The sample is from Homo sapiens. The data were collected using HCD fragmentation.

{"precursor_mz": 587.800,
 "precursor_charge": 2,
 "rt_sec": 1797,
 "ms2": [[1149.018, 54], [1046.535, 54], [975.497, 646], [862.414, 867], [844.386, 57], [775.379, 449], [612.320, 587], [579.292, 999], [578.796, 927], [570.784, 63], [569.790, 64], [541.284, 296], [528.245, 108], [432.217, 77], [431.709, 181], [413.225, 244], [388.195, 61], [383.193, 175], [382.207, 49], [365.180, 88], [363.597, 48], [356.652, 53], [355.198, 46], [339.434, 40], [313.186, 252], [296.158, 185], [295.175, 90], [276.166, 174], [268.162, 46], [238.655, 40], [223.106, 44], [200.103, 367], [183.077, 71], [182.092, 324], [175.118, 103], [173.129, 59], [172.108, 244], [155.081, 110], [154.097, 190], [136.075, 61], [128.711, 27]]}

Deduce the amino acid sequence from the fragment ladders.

Precursor m/z = 587.800, charge = 2+, neutral mass = 1173.585 Da.

y series, C-terminal end first, starting from the mass of water plus a proton (19.018):
y1 175.118: +156.100 = R
y2 276.166: +101.048 = T
y3 413.225: +137.059 = H
y4 541.284: +128.059 = Q
y5 612.320: +71.036 = A
y6 775.379: +163.059 = Y
y7 862.414: +87.035 = S
y8 975.497: +113.083 = L/I
y9 1046.535: +71.038 = A
From: last y ion; to: whole peptide (MH+); difference: 128.06 = Q

b ions: N-terminus first, starting mass one proton (1.007):
b2 200.103: +199.096 = a mass that would fit A + Q
b3 313.186: +113.083 = L/I

The matching peptide is QALSYAQHTR; 1173.589 Da is its calculated mass. The ladders do not distinguish L from I.

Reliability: high
Marked peaks: 136.075: imm. Y, 172.108: a2, 175.118: y1, 182.092: b2-18, 183.077: b2-17, 200.103: b2, 276.166: y2, 295.175: b3-18, 296.158: b3-17, 313.186: b3, 382.207: b4-18, 383.193: b4-17, 388.195: y6^2+, 413.225: y3, 431.709: y7^2+, 541.284: y4, 578.796: p-18^2+, 579.292: p-17^2+, 612.320: y5, 775.379: y6, 862.414: y7, 975.497: y8, 1046.535: y9